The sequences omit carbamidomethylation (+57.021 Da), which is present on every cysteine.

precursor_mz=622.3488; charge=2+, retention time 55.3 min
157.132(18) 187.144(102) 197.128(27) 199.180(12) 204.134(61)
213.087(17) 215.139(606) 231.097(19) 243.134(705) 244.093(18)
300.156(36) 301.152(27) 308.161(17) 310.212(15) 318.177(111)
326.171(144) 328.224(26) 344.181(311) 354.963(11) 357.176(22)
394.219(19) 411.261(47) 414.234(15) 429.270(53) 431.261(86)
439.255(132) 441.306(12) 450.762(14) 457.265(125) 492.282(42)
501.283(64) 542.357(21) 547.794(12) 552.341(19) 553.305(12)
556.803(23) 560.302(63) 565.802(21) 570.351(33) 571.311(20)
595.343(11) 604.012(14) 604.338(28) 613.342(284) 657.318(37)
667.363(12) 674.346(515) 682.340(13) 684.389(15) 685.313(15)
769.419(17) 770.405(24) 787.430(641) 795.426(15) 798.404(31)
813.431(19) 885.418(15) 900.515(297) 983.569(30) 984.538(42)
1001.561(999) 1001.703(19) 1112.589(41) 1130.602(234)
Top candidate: IETLINELNGK (0.99)
PTMs: none | Elemental formula: C54H94N14O19 | Calculated mass: 1242.6820 Da | Error: +0.9 ppm | Matched intensity: 92% | Protein match: Large ribosomal subunit protein P2A (rpp201, P08094) | Position in protein: 39-49 | Observed mass: 1242.683 Da | Residues the ladder does not order: G10-K11
Peak assignments:
y2 204.13
ET-H2O internal 213.09
a2 215.14
ET internal 231.10
b2 243.13
NE internal 244.09
y3-NH3 301.15
TLI-H2O internal 310.21
y3 318.18
b3-H2O 326.17
TLI internal 328.22
b3 344.18
INE internal 357.18
y7²⁺ 394.22
y4-NH3 414.23
a4 429.27
y4 431.26
b4-H2O 439.26
y8²⁺ 450.76
b4 457.27
y9-H2O²⁺ 492.28
y9²⁺ 501.28
a5 542.36
b5-H2O 552.34
y10-H2O²⁺ 556.80
y5 560.30
y10²⁺ 565.80
b5 570.35
prec-H2O²⁺ 613.34
y6-NH3 657.32
b6-NH3 667.36
y6 674.35
b6 684.39
y7-H2O 769.42
y7-NH3 770.41
y7 787.43
b7-H2O 795.43
b7 813.43
y8 900.52
y9-NH3 984.54
y9 1001.56
y10-H2O 1112.59
y10 1130.60

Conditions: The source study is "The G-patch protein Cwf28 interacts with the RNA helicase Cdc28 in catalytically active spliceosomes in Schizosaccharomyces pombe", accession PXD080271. Sample species: Schizosaccharomyces pombe. Sample details: strain: h- cwf28-TAP::KanMX4; genotype: Cwf28 C-terminally TAP-tagged; material: tandem affinity purification eluate from cells; treatment: bait: Cwf28-TAP; medium: YE + 5S, 32 °C; extract: tandem affinity purification, tryptic digest. Protein cleavage by trypsin. Which instrument and fragmentation? LTQ Orbitrap Elite and HCD.